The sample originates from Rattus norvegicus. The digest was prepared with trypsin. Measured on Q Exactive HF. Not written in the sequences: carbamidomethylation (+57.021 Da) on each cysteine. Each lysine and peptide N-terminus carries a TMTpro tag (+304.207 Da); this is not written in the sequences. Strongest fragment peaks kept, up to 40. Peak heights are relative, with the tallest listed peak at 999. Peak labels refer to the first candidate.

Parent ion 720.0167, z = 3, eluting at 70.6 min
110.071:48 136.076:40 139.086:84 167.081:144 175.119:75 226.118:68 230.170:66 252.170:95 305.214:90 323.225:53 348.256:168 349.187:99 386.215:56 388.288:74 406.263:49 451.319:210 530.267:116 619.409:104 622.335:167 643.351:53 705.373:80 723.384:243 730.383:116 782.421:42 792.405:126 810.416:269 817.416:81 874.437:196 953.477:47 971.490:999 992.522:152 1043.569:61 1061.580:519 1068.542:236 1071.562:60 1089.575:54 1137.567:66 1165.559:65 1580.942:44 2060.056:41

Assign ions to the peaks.
y(1) +R at 175.119 | y(3) +PN at 386.215 | y(5) +GS at 530.267 | y(6) +I at 643.351 | y(7) +S at 730.383 | y(8) +S at 817.416 | y(9) +G at 874.437 | y(10) +P at 971.490 | y(11) +P at 1068.542 | b(1) +T at 406.263 | b(3) +SE at 622.335 | b(4) +T at 723.384 | b(5) +S at 810.416 | y(10)-H2O at 953.477 | y(12)-H3PO4 at 1137.567 | b(4)-H2O at 705.373 | b(5)-H2O at 792.405 | b(7)-H3PO4 at 992.522 | b(8)-H3PO4 at 1089.575 | a(5) at 782.421 | cleaved tag at 305.214

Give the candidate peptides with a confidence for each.
TSETSIS[Phospho]PPGSSIGSPNR (very high, 99%)

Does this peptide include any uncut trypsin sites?
No missed sites.

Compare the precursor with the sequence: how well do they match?
Theory gives m/z 720.0165; the error is then +0.3 ppm.

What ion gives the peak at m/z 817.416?
m/z 817.416 is identified as y(8), representing the last 8 residues (SSIGSPNR), charge 1+.